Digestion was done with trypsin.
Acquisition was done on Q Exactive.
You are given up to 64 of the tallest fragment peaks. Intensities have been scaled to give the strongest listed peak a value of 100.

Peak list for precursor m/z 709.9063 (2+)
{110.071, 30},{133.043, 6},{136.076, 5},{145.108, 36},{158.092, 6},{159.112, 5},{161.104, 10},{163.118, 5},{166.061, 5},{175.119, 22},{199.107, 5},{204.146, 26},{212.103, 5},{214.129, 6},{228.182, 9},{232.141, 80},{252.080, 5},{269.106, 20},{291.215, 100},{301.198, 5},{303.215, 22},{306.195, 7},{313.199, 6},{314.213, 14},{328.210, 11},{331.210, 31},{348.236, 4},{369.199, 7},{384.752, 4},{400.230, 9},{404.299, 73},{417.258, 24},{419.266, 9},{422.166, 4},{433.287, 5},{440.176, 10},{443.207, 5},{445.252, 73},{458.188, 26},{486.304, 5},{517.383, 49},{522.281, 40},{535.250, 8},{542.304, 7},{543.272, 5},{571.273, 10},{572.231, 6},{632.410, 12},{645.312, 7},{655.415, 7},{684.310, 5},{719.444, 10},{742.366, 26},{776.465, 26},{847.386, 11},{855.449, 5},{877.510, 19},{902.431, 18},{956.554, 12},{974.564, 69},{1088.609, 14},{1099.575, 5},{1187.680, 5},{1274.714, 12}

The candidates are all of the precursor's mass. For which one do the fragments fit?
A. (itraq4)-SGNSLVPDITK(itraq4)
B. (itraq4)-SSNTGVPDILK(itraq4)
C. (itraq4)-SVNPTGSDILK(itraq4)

Option C, (itraq4)-SVNPTGSDILK(itraq4).

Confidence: 0.99
Assigned peaks: 291.22 [y1], 404.30 [y2], 517.38 [y3], 632.41 [y4], 719.44 [y5], 776.47 [y6], 877.51 [y7], 974.56 [y8], 1088.61 [y9], 1187.68 [y10], 232.14 [b1], 331.21 [b2], 445.25 [b3], 542.30 [b4], 902.43 [b8], 956.55 [y8-H2O], 313.20 [b2-H2O], 204.15 [a1], 303.22 [a2], 417.26 [a3], 199.11 [int PT], 212.10 [int NP], 458.19 [int PTGSD], 571.27 [int PTGSDI], 145.11 [tag ion]